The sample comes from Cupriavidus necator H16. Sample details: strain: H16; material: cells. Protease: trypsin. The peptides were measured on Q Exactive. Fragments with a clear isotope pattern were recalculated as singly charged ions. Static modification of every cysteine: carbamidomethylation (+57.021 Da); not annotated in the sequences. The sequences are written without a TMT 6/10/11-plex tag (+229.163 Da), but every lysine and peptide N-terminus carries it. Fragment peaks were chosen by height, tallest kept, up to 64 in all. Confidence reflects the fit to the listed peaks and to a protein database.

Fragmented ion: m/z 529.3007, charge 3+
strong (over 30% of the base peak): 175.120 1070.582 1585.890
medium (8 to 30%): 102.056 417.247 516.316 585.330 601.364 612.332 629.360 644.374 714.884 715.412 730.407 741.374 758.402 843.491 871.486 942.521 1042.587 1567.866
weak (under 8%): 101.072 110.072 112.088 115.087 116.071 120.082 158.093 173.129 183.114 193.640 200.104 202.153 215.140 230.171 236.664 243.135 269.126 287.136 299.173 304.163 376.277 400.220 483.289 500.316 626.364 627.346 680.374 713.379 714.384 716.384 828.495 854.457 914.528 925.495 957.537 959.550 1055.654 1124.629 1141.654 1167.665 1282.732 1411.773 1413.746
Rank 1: RNEELAQVLER (0.99)
PTMs: only the fixed ones | Theoretical neutral mass: 1584.8787 Da | Precursor mass error: +1.0 ppm | Cleavages seen: 10 of 10 | Protein match: Hypothetical outer membrane protein (H16_A2046, Q0KA25) | Position in protein: 122-132 | Protein's organism: Cupriavidus necator | Measured neutral mass: 1584.880 Da | Order not fixed by the main ion series: none
Fragment ions: [(1585.890, "precursor+"), (1070.582, "b7+"), (175.120, "y1+"), (758.402, "b4+"), (730.407, "a4+"), (942.521, "b6+"), (741.374, "b4-NH3+"), (601.364, "a3+"), (1042.587, "a7+"), (715.412, "y6+"), (871.486, "b5+"), (516.316, "y4+"), (629.360, "b3+"), (644.374, "y5+"), (585.330, "b8++"), (102.056, "imm. E"), (417.247, "y3+"), (843.491, "a5+"), (612.332, "b3-NH3+"), (828.495, "y7+"), (230.171, "whole tag"), (101.072, "imm. Q"), (627.346, "y5-NH3+"), (158.093, "y1-NH3+"), (914.528, "a6+"), (112.088, "imm. R-NH3"), (200.104, "int. AQ"), (626.364, "y5-H2O+"), (483.289, "b2-NH3+"), (500.316, "b2+"), (1282.732, "b9+"), (193.640, "b1++"), (854.457, "b5-NH3+"), (957.537, "y8+"), (304.163, "y2+"), (1411.773, "b10+"), (287.136, "y2-NH3+"), (243.135, "int. EL"), (400.220, "y3-NH3+"), (215.140, "int. EL-CO"), (925.495, "b6-NH3+"), (299.173, "int. AQV")]